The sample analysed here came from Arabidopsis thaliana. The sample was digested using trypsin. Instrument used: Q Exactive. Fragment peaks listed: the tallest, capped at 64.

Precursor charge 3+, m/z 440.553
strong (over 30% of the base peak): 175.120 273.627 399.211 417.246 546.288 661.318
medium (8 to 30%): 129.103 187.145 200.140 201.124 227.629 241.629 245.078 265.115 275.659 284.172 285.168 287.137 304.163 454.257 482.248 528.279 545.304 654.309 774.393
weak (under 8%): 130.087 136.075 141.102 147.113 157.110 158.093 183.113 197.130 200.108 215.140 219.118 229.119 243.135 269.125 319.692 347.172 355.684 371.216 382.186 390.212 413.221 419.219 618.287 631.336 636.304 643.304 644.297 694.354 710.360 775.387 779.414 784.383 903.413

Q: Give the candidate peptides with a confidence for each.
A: RQNM[+15.9949]LDEIER
Estimated probability: 99%
Alternative assignments: n/a

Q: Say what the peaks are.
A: 175.12 y1, 304.16 y2, 417.25 y3, 546.29 y4, 661.32 y5, 774.39 y6, 285.17 b2, 399.21 b3, 200.11 b3^2, 273.63 b4^2, 903.41 b7, 157.11 y1-H2O, 158.09 y1-NH3, 287.14 y2-NH3, 528.28 y4-H2O, 643.30 y5-H2O, 644.30 y5-NH3, 382.19 b3-NH3, 482.25 b4-CH4SO, 265.12 b4-NH3^2, 710.36 b6-CH4SO, 371.22 a3, 419.22 parent-CH4SO^3, 201.12 internal LD-CO, 215.14 internal EI-CO, 229.12 internal LD, 243.14 internal EI, 245.08 internal DE